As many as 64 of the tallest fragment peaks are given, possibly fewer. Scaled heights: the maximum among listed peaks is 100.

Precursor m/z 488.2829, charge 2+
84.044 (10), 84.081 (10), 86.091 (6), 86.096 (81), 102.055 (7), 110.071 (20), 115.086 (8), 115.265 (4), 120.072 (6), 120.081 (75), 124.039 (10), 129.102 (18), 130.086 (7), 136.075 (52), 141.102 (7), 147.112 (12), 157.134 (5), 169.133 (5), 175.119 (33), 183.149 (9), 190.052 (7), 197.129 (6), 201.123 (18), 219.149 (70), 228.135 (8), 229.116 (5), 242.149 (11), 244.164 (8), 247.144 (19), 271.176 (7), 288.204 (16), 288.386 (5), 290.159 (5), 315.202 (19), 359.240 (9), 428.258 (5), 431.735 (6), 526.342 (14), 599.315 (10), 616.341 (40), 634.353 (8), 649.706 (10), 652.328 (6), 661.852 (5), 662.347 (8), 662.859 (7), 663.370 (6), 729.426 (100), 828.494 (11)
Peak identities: y1 +R 175.12 | y2 +I 288.20 | y3 +A 359.24 | y5 +QE 616.34 | y6 +L 729.43 | y7 +V 828.49 | b2 +FV 247.14 | y2-NH3 271.18 | b5-H2O 599.32 | a2 219.15 | internal-LQ 242.15 | imm(E-H2O) 84.04 | imm(L/I) 86.10 | imm(E) 102.06 | imm(F) 120.08
ID: FVLQEAIR (0.99)
Calculated monoisotopic mass: 974.5549 Da; Error: -3.8 ppm; Share of listed intensity explained: 60%; Cleavages seen: 6 of 7; Protein: Regulator of chromosome condensation (RCC1) repeat-containing protein (TGME49_248640, S8G9Q5); Position in protein: 1487-1494; Observed mass: 974.551 Da; Residues the ladder does not order: Q4-E5

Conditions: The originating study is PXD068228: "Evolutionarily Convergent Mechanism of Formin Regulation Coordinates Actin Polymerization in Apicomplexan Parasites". The sample was sourced from Toxoplasma gondii ME49. Proteolysis was carried out with trypsin. The peptides were measured on Orbitrap Eclipse.